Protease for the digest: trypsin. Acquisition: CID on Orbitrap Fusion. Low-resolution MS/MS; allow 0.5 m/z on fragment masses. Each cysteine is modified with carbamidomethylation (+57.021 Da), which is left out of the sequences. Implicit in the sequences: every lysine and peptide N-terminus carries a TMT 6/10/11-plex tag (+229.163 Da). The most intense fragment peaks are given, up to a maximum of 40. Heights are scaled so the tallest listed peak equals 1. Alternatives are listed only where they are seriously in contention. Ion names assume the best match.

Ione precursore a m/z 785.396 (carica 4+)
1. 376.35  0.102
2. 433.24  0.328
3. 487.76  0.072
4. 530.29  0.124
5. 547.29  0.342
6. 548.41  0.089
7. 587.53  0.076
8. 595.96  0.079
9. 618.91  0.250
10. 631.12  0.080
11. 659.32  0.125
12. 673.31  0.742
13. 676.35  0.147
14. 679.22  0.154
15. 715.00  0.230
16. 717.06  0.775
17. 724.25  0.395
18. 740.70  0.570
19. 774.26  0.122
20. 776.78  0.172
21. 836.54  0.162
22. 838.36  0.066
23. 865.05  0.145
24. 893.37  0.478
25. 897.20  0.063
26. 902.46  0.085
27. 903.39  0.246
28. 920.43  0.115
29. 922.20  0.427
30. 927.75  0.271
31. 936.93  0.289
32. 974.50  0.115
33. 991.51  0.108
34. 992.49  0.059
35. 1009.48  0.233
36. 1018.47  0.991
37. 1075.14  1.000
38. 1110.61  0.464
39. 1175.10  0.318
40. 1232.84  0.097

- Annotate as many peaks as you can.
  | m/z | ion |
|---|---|
| 376.35 | y1+ |
| 433.24 | y2+ |
| 547.29 | y3+ |
| 676.35 | y4+ |
| 920.43 | y6+ |
| 991.51 | y7+ |
| 587.53 | b7++ |
| 631.12 | b8++ |
| 724.25 | b9++ |
| 836.54 | b11++ |
| 893.37 | b12++ |
| 936.93 | b13++ |
| 1018.47 | b14++ |
| 530.29 | y3-NH3+ |
| 659.32 | y4-NH3+ |
| 774.26 | y5-NH3+ |
| 902.46 | y6-H2O+ |
| 903.39 | y6-NH3+ |
| 974.50 | y7-NH3+ or y15-H2O++ |
| 1009.48 | b14-NH3++ or b14-H2O++ |
| 548.41 | y3+ isotope |
| 992.49 | y7+ isotope |

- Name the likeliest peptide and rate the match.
  YYFYHGLSWPQLSYIAEDENGK
How sure: 0.99

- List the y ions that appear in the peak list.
  y1, y2, y3, y4, y6 and y7.

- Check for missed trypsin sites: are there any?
  Zero missed sites.